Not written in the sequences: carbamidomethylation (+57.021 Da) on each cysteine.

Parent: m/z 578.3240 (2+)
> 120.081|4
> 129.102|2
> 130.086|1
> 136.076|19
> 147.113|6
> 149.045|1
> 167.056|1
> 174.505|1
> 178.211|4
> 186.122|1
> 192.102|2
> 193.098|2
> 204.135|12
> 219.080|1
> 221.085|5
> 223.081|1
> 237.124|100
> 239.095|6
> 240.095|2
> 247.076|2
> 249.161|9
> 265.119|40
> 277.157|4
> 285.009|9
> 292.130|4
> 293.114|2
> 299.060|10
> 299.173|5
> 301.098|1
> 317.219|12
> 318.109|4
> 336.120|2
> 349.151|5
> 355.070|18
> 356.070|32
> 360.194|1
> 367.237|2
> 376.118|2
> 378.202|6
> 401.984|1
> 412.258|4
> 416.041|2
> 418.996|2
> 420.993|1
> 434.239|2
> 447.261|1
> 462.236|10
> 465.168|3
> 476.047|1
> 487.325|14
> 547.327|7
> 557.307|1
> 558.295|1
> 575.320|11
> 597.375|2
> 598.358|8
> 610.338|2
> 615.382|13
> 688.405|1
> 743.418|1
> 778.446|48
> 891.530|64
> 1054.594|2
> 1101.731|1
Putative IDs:
1) TYLYQGLIGK	99%
Modified residues: none
Calculated monoisotopic mass: 1154.6336 Da
Intensity explained: 71%
Cleavages seen: 8 of 9
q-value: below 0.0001
Residues whose order the peaks leave open: G6-L7
Fragment matches:
129.10  y1-H2O+
130.09  y1-NH3+
136.08  imm. Y
147.11  y1+
186.12  y2-H2O+
204.14  y2+
237.12  a2+
249.16  int(YL-CO)
265.12  b2+
277.16  int(YL)
292.13  int(YQ)
299.17  int(QGL)
317.22  y3+
349.15  int(YQG)
360.19  b3-H2O+
378.20  b3+
412.26  int(QGLI)
462.24  int(LYQG)
487.33  y5+
598.36  y6-NH3+
615.38  y6+
778.45  y7+
891.53  y8+
1054.59  y9+

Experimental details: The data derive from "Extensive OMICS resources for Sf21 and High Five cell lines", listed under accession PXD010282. The study covers Spodoptera frugiperda and Trichoplusia ni. Experimental condition: strain: High Five; material: cells; extract: tryptic peptides, high pH reversed-phase prefractionated; method: MaxQuant Andromeda peak list, HCD FTMS. The digestion used trypsin. The peak lists were processed by MaxQuant, which moves fragments of known charge to their 1+ m/z.